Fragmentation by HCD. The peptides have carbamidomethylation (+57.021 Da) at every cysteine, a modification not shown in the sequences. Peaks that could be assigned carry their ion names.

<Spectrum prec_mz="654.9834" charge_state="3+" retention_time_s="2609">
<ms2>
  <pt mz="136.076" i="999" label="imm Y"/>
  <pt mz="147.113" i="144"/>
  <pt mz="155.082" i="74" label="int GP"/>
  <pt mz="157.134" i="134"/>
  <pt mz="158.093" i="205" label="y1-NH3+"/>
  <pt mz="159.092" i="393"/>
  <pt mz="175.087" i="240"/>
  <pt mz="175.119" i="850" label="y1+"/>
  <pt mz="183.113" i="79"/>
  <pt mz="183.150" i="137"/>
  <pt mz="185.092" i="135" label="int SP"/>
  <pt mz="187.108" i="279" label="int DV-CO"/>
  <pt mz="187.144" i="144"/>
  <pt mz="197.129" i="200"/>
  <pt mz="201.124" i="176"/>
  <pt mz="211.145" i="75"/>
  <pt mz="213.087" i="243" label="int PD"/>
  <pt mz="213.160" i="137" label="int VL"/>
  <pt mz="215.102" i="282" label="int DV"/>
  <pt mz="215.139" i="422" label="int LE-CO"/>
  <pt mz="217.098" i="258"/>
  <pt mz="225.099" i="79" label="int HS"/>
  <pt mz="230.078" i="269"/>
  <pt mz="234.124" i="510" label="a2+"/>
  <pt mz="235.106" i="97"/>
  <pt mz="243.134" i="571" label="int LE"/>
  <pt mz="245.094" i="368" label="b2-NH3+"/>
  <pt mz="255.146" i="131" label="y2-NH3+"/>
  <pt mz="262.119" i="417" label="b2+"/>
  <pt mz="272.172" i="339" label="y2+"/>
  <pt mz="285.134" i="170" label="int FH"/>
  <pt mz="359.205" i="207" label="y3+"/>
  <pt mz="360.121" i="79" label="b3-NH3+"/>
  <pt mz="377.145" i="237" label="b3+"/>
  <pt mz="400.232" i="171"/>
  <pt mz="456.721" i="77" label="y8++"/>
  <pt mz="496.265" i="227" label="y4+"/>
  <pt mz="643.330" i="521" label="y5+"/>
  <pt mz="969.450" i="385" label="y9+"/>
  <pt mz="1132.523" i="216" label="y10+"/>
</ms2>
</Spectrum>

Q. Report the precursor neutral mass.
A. 1961.928 Da, the result of (m/z minus 1.00728) times 3.

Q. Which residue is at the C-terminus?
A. Arginine, symbol R.

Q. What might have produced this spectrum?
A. NFDVLEIYGGPDFHSPR (0.99)

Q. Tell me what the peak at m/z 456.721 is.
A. The peak at m/z 456.721 is assigned to y8++, which represents the last 8 residues (GPDFHSPR), charge 2+.